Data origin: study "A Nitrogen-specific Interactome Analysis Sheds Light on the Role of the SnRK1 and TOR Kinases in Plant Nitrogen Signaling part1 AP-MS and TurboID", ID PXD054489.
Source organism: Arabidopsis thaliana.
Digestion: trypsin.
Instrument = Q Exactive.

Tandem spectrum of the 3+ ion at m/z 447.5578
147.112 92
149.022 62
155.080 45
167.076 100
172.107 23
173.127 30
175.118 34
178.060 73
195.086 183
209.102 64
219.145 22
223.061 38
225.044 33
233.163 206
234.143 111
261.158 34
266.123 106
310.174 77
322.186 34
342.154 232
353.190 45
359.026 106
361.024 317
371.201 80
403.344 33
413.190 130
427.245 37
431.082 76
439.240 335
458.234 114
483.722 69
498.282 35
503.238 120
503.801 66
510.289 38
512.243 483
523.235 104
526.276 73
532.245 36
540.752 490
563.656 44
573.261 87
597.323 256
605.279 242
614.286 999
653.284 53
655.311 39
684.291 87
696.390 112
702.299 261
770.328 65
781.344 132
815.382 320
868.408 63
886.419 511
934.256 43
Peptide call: IFGHALEDSHSK (confidence 50%) / IFGHAIEDSHSK (confidence 50%)
The I/L forms fit the peaks equally well.
Measured neutral mass: 1339.652 Da
Fragment ions for the first candidate: 614.286 y11++, 886.419 y8, 540.752 y10++, 512.243 y9++, 815.382 y7, 702.299 y6, 605.279 y11-H2O++, 342.154 int(FGH), 233.163 a2, 195.086 int(GH), 413.190 int(FGHA), 503.238 y9-H2O++, 458.234 y4, 234.143 y2, 266.123 int(GHA), 147.112 y1, 684.291 y6-H2O, 573.261 y5, 371.201 y3, 526.276 b5, 209.102 int(HA), 868.408 y8-H2O, 353.190 y3-H2O, 532.245 y10-NH3++, 322.186 int(HAL), 261.158 b2